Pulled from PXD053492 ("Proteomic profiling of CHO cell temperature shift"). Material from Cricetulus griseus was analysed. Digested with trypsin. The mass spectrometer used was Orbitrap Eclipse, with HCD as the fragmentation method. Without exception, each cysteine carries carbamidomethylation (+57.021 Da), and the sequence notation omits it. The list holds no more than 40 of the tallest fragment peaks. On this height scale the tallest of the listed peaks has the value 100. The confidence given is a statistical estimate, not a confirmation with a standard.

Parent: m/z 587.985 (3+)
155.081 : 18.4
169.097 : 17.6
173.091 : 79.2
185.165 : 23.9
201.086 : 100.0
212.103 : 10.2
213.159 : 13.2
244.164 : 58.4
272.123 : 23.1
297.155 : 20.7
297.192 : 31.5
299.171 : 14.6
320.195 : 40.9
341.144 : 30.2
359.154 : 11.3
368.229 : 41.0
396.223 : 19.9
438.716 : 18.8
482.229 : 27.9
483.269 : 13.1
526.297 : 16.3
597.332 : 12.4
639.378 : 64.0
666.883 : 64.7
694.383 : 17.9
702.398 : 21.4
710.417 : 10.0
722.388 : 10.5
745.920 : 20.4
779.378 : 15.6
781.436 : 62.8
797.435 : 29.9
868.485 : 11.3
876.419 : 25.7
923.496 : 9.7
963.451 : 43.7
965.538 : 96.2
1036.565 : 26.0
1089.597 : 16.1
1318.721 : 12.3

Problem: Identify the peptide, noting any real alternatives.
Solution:
1. AEASAPAKAPASAPAQVPK (confidence 0.99)

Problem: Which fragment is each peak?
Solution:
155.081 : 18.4 [?]
169.097 : 17.6 [internal-AP]
173.091 : 79.2 [a2]
185.165 : 23.9 [?]
201.086 : 100.0 [b2]
212.103 : 10.2 [?]
213.159 : 13.2 [?]
244.164 : 58.4 [y2]
272.123 : 23.1 [b3]
297.155 : 20.7 [internal-PAQ]
297.192 : 31.5 [internal-PAK]
299.171 : 14.6 [internal-AQV]
320.195 : 40.9 [y6(2+)]
341.144 : 30.2 [b4-H2O]
359.154 : 11.3 [b4]
368.229 : 41.0 [internal-APAK]
396.223 : 19.9 [internal-PAQV]
438.716 : 18.8 [?]
482.229 : 27.9 [?]
483.269 : 13.1 [y10(2+)]
526.297 : 16.3 [?]
597.332 : 12.4 [?]
639.378 : 64.0 [y6]
666.883 : 64.7 [y14(2+)]
694.383 : 17.9 [?]
702.398 : 21.4 [y15(2+)]
710.417 : 10.0 [y7]
722.388 : 10.5 [?]
745.920 : 20.4 [y16(2+)]
779.378 : 15.6 [?]
781.436 : 62.8 [y17(2+)]
797.435 : 29.9 [?]
868.485 : 11.3 [y9]
876.419 : 25.7 [?]
923.496 : 9.7 [?]
963.451 : 43.7 [?]
965.538 : 96.2 [y10]
1036.565 : 26.0 [y11]
1089.597 : 16.1 [?]
1318.721 : 12.3 [?]

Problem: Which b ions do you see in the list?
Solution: b2, b3 and b4.

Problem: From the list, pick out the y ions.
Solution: y2, y6, y7, y9, y10, y11, y14, y15, y16 and y17.

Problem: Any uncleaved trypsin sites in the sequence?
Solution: 1 left uncut: after K8.